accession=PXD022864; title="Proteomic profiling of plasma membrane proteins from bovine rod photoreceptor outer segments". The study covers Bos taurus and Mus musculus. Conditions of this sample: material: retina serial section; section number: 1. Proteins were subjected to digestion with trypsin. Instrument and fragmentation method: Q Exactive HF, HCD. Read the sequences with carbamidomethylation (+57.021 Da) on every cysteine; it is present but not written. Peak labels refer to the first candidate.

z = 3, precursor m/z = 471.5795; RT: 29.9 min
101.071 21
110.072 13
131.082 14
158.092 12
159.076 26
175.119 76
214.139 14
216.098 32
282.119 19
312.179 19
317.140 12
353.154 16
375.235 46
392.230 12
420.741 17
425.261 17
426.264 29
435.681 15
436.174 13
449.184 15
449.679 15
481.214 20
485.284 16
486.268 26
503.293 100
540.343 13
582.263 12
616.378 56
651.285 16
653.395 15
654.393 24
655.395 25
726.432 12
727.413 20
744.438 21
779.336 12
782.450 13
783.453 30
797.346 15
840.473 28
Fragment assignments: [(175.12, "y1"), (375.24, "y3"), (503.29, "y4"), (616.38, "y5"), (744.44, "y6"), (282.12, "b3"), (353.15, "b4"), (481.21, "b5"), (582.26, "b6"), (797.35, "b8"), (158.09, "y1-NH3"), (485.28, "y4-H2O"), (486.27, "y4-NH3"), (726.43, "y6-H2O"), (727.41, "y6-NH3"), (651.29, "b7-H2O"), (779.34, "b8-H2O"), (216.10, "int. SQ"), (101.07, "immonium Q"), (110.07, "immonium H")]
Putative peptide: GSHAQTSQIQSIR 0.99
Molecular formula: C57H97N21O21; Calculated mass: 1411.7168 Da; Mass error: -0.1 ppm; Matched intensity: 61%; Cleavages seen: 9 of 12; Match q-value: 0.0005; Neutral mass: 1411.717 Da; Cleavage: one end was not made by the enzyme